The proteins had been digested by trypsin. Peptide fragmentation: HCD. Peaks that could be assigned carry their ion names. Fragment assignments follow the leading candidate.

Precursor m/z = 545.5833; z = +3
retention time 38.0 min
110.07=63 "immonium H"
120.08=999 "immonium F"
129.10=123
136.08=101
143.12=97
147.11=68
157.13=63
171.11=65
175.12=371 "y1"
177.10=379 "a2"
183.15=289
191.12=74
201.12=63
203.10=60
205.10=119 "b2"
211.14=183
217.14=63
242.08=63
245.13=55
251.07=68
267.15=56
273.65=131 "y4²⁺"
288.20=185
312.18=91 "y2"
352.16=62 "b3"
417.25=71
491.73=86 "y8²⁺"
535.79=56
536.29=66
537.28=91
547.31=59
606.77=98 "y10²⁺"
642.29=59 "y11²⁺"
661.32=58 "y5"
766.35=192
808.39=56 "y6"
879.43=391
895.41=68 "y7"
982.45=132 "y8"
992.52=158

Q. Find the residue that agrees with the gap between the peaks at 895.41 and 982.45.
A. Difference 87.04, in line with serine (S) (residue mass 87.03).

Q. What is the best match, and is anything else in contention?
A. GFFATESSFDPHHR (prob. 99%)

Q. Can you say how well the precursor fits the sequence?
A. Calculated m/z 545.5831 implies an error of +0.4 ppm.

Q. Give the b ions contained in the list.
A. b2 and b3.